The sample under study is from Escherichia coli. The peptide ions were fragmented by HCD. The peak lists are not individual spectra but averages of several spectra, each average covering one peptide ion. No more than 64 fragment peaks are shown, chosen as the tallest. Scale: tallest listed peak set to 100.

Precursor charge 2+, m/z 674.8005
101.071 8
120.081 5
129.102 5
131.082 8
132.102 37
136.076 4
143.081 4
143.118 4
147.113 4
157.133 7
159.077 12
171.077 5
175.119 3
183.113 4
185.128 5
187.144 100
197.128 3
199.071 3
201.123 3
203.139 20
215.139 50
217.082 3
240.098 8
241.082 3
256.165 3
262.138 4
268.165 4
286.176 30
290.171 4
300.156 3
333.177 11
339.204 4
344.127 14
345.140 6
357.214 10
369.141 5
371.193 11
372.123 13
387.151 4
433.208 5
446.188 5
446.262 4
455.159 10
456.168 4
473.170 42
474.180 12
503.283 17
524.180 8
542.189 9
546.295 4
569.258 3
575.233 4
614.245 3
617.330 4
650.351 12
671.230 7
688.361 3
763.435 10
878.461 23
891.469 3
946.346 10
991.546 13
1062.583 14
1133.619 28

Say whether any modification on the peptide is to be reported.
Reportable modification: yes; cyclised carbamidomethylation on C1.

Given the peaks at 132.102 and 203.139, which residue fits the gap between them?
The spacing comes out at 71.037. That corresponds to alanine (A), residue mass 71.037.

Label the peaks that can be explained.
132.10  y1
203.14  y2
290.17  y3
372.12  b3
473.17  b4
946.35  b8
185.13  y2-H2O
455.16  b4-H2O
542.19  b5-H2O
671.23  b6-H2O
344.13  a3
345.14  int SEQ
369.14  int EQE-H2O
371.19  int QEL
387.15  int EQE
446.19  int TSEQ
474.18  int SEQE
101.07  imm Q
456.17  b4-H2O M+1

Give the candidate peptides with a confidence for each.
C[Pyro-carbamidomethyl]DITSEQELSAL
Estimated probability: 99%
Competing matches: n/a